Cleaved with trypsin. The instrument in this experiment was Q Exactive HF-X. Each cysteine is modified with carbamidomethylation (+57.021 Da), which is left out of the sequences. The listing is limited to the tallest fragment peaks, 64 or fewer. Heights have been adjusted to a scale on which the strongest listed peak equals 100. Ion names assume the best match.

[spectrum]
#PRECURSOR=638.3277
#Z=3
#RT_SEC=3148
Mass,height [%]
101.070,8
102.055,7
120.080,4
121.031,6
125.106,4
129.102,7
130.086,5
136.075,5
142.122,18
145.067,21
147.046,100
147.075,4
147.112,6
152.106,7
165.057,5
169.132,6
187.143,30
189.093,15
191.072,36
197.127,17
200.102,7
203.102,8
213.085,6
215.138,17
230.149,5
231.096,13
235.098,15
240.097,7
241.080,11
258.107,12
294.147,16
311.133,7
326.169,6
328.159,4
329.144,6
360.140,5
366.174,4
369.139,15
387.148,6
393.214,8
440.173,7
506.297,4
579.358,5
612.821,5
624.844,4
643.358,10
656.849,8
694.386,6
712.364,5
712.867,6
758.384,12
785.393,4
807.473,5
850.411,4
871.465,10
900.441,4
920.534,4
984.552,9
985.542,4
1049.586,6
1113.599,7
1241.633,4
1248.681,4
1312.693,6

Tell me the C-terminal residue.
It is lysine (K).

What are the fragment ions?
147.11  y1
294.15  y2
393.21  y3
506.30  y4
643.36  y5
758.38  y6
871.47  y7
984.55  y8
1113.60  y9
1241.63  y10
1312.69  y11
656.85  y11²⁺
785.39  y13²⁺
900.44  y15²⁺
215.14  b2
129.10  y1-H2O
130.09  y1-NH3
230.15  y2-CH4SO
579.36  y5-CH4SO
694.39  y6-CH4SO
807.47  y7-CH4SO
612.82  y10-NH3²⁺
1248.68  y11-CH4SO
624.84  y11-CH4SO²⁺
712.36  y12-NH3²⁺
197.13  b2-H2O
326.17  b3-H2O
187.14  a2
311.13  int(EQA-H2O)
328.16  int(QAQ)
329.14  int(EQA)
360.14  int(TEE)
366.17  int(IDH)
369.14  int(EEQ-H2O)
387.15  int(EEQ)
101.07  immonium Q
102.06  immonium E
712.87  y12-NH3²⁺+i

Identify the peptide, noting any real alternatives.
1. LTEEQAQELIDHLVM[Oxidation]K (99%)

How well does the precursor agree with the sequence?
The mass error is 0.0 ppm, as the calculated m/z is 638.3277.

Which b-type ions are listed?
b2.

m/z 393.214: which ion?
The signal at m/z 393.214 is annotated y3: the last 3 residues (VMK), charge 1+.